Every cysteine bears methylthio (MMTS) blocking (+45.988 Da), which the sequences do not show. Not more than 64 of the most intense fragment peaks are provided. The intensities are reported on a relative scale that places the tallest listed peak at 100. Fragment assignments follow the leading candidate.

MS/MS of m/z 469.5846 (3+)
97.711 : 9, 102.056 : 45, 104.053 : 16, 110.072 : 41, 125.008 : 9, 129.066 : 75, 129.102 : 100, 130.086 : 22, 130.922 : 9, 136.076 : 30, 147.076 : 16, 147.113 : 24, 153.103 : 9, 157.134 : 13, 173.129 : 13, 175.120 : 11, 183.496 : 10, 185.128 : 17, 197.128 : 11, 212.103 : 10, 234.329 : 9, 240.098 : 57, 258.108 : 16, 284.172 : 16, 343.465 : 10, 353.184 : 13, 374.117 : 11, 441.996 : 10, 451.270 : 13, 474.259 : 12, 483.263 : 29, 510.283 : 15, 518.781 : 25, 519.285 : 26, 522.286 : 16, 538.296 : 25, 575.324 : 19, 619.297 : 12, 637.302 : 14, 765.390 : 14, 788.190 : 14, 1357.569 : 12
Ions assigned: 147.11 is y1 +K, 284.17 is y2 +H, 522.29 is y4 +HT, 637.30 is y5 +D, 765.39 is y6 +K, 483.26 is y8++ +SL, 518.78 is y9++ +A, 575.32 is y10++ +L, 258.11 is b2 +EQ, 129.10 is y1-H2O, 130.09 is y1-NH3, 619.30 is y5-H2O, 474.26 is y8-H2O++, 240.10 is b2-H2O, 353.18 is b3-H2O, 102.06 is a1, 157.13 is internal LA-CO, 185.13 is internal LA, 110.07 is immonium H, 519.29 is y9++ isotope
What it could be: {"EQLASLKDHTHK": "99%"}
Modifications: none | Elemental formula: C60H99N19O20 | Calculated monoisotopic mass: 1405.7314 Da | Cleavages seen: 8 of 11 | Order not fixed by the main ion series: E1-Q2, S5-L6, H9-T10

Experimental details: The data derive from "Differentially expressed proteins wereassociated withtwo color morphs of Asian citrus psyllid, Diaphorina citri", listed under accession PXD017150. The sample is from Diaphorina citri. Protease used: trypsin. Data were collected on Q Exactive.